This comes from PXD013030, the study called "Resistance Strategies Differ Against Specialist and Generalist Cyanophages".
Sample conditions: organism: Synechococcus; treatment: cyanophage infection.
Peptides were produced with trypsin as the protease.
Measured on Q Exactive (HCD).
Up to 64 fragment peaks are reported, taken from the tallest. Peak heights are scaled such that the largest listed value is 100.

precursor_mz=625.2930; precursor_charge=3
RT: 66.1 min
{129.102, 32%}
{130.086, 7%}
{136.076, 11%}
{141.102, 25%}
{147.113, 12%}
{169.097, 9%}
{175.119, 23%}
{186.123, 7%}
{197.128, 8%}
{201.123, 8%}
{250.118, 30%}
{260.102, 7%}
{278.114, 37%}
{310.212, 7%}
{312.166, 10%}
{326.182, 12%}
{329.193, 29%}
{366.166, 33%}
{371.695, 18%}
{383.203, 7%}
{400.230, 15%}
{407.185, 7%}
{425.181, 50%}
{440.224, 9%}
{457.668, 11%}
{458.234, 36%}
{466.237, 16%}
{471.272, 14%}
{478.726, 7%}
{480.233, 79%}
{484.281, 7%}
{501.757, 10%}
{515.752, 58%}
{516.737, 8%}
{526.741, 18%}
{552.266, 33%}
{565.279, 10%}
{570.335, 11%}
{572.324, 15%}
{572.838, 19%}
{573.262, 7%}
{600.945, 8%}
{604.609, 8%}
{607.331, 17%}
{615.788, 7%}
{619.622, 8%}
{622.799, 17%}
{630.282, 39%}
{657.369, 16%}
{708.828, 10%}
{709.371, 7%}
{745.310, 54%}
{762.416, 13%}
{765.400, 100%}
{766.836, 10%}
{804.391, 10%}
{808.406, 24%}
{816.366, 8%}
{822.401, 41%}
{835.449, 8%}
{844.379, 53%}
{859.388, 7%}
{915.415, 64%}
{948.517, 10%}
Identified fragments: 175.119 [y1]; 329.193 [y3]; 458.234 [y4]; 573.262 [y5]; 630.282 [y6]; 745.310 [y7]; 844.379 [y8]; 915.415 [y9]; 526.741 [y10(2+)]; 766.836 [y14(2+)]; 816.366 [y15(2+)]; 186.123 [b1]; 822.401 [b7]; 480.233 [b8(2+)]; 515.752 [b9(2+)]; 565.279 [b10(2+)]; 622.799 [b11(2+)]; 708.828 [b13(2+)]; 312.166 [y3-NH3]; 440.224 [y4-H2O]; 804.391 [b7-H2O]; 619.622 [prec-NH3(3+)]; 136.076 [Y immonium]
Top hit: (cam)-KGVSYTEHAVDGDEPGR (moderate, 65%); or K(cam)GVSYTEHAVDGDEPGR (very weak, 20%)
Observed mass: 1872.857 Da